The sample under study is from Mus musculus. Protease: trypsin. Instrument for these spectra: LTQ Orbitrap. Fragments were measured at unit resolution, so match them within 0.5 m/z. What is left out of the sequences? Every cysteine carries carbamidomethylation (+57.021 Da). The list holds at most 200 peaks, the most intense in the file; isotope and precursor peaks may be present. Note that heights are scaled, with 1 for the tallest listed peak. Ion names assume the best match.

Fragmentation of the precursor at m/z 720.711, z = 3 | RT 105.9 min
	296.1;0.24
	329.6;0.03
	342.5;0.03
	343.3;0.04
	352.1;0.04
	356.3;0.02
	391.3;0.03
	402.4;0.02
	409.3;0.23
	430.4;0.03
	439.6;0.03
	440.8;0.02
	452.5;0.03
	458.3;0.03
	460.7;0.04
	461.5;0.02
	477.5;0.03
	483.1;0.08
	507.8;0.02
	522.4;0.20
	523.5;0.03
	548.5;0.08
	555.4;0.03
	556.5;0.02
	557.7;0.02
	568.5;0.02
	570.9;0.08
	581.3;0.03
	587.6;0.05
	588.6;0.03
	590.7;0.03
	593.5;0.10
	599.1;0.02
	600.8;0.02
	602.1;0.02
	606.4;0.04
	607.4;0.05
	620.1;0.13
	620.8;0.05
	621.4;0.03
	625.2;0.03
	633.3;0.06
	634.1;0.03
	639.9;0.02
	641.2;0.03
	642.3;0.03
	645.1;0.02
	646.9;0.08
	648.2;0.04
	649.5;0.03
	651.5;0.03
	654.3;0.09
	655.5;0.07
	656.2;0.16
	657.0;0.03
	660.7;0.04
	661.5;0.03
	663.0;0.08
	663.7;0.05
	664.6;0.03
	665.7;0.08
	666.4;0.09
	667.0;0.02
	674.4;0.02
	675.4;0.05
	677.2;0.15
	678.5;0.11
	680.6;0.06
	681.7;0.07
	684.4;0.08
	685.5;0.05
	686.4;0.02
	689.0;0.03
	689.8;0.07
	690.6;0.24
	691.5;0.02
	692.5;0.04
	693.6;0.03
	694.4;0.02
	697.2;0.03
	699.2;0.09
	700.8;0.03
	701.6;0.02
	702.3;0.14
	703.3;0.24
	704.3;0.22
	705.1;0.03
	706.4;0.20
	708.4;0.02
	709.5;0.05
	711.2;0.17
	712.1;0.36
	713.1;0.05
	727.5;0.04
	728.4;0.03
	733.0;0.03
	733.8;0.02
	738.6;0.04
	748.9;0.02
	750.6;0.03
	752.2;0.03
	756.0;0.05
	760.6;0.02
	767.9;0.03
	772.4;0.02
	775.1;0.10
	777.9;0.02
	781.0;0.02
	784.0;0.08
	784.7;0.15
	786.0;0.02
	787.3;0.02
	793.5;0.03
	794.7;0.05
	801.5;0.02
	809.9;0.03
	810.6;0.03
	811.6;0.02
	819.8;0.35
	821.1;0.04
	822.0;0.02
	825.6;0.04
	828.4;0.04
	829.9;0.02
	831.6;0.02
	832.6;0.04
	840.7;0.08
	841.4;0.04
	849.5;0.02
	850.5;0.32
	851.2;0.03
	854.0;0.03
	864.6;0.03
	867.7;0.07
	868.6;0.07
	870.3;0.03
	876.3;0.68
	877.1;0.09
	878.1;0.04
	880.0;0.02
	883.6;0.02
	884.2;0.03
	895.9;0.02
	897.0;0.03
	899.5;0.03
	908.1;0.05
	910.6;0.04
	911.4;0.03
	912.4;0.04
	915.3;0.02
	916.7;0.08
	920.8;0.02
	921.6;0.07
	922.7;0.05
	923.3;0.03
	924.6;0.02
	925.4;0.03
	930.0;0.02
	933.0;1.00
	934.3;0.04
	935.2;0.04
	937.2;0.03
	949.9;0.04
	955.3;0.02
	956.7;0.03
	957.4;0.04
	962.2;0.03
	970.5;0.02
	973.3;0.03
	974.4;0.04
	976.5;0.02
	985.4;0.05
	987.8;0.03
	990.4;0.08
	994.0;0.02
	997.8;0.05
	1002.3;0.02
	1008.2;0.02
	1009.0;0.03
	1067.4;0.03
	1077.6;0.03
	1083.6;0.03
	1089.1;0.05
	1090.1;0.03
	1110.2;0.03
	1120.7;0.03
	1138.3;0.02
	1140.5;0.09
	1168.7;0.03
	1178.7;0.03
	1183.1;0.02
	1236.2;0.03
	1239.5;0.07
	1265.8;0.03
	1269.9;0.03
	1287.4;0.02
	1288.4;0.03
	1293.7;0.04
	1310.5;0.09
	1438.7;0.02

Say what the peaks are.
296.1 y2 +DR(+6) | 409.3 y3 +L | 522.4 y4 +L | 593.5 y5 +A | 793.5 y7 +AE | 850.5 y8 +G | 921.6 y9 +A | 840.7 b8 | 1140.5 b11 +AND | 570.9 b11^2+ | 620.1 b12^2+ +V | 1310.5 b13 +A | 656.2 b13^2+ | 684.4 b14^2+ +G | 784.7 b16^2+ +AE | 819.8 b17^2+ +A | 876.3 b18^2+ +L | 933.0 b19^2+ +L | 646.9 b13-H2O^2+ | 523.5 y4 M+1

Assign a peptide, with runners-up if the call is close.
1. ALINADELANDVAGAEALLDR(+6) (prob. 0.99)

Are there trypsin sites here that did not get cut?
Zero.

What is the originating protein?
Spectrin alpha chain, non-erythrocytic 1 (Sptan1, P16546), residues 382 to 402.

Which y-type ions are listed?
y2, y3, y4, y5, y7, y8 and y9.

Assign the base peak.
Assignment for m/z 933.0: b19^2+, i.e. the first 19 residues (ALINADELANDVAGAEALL), charge 2+.